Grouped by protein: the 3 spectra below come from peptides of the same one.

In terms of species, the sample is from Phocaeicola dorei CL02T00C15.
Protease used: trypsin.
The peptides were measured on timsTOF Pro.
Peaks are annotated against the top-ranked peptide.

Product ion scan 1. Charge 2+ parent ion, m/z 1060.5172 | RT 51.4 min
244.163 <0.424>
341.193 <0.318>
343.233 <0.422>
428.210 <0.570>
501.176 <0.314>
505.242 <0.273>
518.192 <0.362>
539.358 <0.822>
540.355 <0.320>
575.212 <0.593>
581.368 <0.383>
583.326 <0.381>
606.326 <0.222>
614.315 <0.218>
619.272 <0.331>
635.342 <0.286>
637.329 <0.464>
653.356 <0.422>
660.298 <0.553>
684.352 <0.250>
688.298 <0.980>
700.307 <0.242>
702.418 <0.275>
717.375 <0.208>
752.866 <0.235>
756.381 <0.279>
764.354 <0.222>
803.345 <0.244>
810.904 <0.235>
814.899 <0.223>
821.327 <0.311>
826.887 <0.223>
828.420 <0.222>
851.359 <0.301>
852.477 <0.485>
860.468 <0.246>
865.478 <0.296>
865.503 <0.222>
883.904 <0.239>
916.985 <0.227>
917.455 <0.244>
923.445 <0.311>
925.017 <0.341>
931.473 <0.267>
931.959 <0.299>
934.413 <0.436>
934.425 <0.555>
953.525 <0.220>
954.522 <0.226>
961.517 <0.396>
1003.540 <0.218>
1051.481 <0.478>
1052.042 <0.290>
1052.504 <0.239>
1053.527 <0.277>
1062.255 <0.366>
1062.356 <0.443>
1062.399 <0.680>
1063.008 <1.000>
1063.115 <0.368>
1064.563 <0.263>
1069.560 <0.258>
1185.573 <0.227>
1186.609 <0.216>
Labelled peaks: y2 +PK (244.163) | y3 +V (343.233) | y5 +PV (539.358) | y6 +Y (702.418) | y7 +Y (865.478) | y9 +GF (1069.560) | y11^2 +VT (635.342) | b4 (518.192) | b5 +G (575.212) | b6 +I (688.298) | b7 +Y (851.359) | b9 +VT (1051.481) | a6 (660.298)
Best match: MQEEGIYVTGFYYPVVPK (99%)

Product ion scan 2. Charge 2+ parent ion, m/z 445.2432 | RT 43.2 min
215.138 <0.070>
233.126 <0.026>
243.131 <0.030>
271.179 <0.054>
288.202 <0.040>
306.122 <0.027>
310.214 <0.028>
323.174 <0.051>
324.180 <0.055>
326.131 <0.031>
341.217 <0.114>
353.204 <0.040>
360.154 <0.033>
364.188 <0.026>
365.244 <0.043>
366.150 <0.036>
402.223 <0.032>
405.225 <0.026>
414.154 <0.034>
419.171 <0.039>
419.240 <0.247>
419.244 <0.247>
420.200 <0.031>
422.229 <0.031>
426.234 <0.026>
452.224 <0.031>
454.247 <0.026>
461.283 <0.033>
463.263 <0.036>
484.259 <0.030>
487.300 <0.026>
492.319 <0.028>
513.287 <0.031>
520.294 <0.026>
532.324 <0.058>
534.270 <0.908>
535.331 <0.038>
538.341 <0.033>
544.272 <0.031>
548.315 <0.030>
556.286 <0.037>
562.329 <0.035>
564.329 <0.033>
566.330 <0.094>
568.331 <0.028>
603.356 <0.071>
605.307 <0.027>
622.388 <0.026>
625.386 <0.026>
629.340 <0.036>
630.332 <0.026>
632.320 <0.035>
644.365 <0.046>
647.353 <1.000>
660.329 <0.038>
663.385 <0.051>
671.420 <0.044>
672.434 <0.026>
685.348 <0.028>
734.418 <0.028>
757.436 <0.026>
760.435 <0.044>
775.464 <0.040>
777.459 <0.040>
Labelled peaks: y2 +LR (288.202) | y3 +M (419.244) | y4 +D (534.270) | y5 +I (647.353) | y5^2 (324.180) | y6 +I (760.435) | b2 +EI (243.131) | y2-17 (271.179) | y5-18 (629.340) | y5-17 (630.332) | a2 (215.138)
Best match: EIIDMLR (99%)

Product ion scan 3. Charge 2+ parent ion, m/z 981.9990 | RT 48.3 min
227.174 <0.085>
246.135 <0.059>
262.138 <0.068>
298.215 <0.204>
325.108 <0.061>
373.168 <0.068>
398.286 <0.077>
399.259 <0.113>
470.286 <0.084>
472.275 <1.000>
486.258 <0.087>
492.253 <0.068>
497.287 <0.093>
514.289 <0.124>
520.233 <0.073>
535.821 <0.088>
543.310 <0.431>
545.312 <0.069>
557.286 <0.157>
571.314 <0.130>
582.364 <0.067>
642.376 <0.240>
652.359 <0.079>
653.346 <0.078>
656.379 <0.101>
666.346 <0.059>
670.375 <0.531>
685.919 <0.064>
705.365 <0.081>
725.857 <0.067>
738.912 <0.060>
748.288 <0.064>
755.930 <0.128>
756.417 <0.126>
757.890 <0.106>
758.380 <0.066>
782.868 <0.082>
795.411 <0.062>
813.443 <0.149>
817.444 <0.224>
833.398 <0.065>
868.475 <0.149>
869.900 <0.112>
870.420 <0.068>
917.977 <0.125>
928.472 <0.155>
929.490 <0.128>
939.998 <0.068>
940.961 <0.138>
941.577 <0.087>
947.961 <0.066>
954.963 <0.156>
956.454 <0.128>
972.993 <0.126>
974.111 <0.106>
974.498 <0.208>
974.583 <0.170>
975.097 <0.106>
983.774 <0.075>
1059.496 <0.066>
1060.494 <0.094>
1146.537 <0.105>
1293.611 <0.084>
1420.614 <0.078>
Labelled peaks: y2 +DK (262.138) | y4 +PL (472.275) | y5 +A (543.310) | y6 +V (642.376) | y7 +N (756.417) | y8 +G (813.443) | y9 +D (928.472) | y10 +M (1059.496) | y11 +S (1146.537) | y12 +F (1293.611) | y15^2 +DGV (782.868) | y16^2 +T (833.398) | b2 +II (227.174) | b3 +A (298.215) | b4 +T (399.259) | b5 +D (514.289) | b6 +G (571.314) | b7 +V (670.375) | b8 +F (817.444) | b7-18 (652.359) | p-18^2 (972.993) | int(TDGV) (373.168)
Best match: IIATDGVFSMDGNVAPLDK (99%)

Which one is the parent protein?
2-amino-3-ketobutyrate coenzyme A ligase (kbl, A0A4R4GBE8).

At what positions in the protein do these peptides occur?
IIATDGVFSMDGNVAPLDK (175-193), EIIDMLR (257-263), MQEEGIYVTGFYYPVVPK (343-360).

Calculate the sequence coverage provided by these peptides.
Out of 396 residues, 44; that is 11%.